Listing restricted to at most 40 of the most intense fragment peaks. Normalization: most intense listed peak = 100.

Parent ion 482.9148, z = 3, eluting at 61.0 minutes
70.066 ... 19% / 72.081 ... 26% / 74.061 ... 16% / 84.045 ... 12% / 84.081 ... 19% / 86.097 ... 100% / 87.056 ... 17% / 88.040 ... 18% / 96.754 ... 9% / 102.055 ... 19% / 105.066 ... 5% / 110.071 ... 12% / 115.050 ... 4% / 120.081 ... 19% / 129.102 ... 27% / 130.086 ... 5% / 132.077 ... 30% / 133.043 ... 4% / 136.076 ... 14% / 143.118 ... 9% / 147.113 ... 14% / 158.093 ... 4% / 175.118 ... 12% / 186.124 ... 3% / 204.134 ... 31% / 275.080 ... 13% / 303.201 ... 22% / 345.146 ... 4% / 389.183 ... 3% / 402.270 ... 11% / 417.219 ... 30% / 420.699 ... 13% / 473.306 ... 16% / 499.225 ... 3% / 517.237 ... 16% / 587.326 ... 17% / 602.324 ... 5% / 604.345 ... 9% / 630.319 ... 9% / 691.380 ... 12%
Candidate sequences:
- REGSSITEGIGQGR - 0.90
Mods: none
Formula: C57H99N21O23
Calculated monoisotopic mass: 1445.7223 Da
Mass error: +0.2 ppm
Share of listed intensity explained: 39%
Backbone bonds with an ion: 5 of 13
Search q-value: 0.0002
Protein match: Cysteine synthase 1 (TRIADDRAFT_50088, B3RT96)
Protein positions: 214-227
Neutral mass: 1445.723 Da
Stretches of unproven order: R1-S5, T7-E8, G9-I10, G11-G13
Annotation:
70.066 ... 19% [n/a] / 72.081 ... 26% [n/a] / 74.061 ... 16% [Imm-T] / 84.045 ... 12% [Imm-E-H2O] / 84.081 ... 19% [n/a] / 86.097 ... 100% [Imm-L/I] / 87.056 ... 17% [n/a] / 88.040 ... 18% [n/a] / 96.754 ... 9% [n/a] / 102.055 ... 19% [Imm-E] / 105.066 ... 5% [n/a] / 110.071 ... 12% [n/a] / 115.050 ... 4% [n/a] / 120.081 ... 19% [n/a] / 129.102 ... 27% [n/a] / 130.086 ... 5% [n/a] / 132.077 ... 30% [n/a] / 133.043 ... 4% [n/a] / 136.076 ... 14% [n/a] / 143.118 ... 9% [n/a] / 147.113 ... 14% [n/a] / 158.093 ... 4% [y1-NH3] / 175.118 ... 12% [y1] / 186.124 ... 3% [n/a] / 204.134 ... 31% [n/a] / 275.080 ... 13% [n/a] / 303.201 ... 22% [n/a] / 345.146 ... 4% [n/a] / 389.183 ... 3% [n/a] / 402.270 ... 11% [n/a] / 417.219 ... 30% [y4] / 420.699 ... 13% [n/a] / 473.306 ... 16% [n/a] / 499.225 ... 3% [b5-H2O] / 517.237 ... 16% [b5] / 587.326 ... 17% [y6] / 602.324 ... 5% [a6] / 604.345 ... 9% [n/a] / 630.319 ... 9% [b6] / 691.380 ... 12% [n/a]
Looks chimeric with: NC[+57.0215]SMAVVGK, 2+, precursor 483.23. Ions: 147.113: y1, 204.134: y2, 275.080: b2, 303.201: y3, 402.270: y4, 473.306: y5, 604.345: y6, 691.380: y7

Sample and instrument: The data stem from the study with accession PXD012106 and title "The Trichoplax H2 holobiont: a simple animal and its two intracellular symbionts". The origin of the sample is Trichoplax sp. H2. Proteins were digested with trypsin. The instrument was Q Exactive, and the fragmentation method was HCD.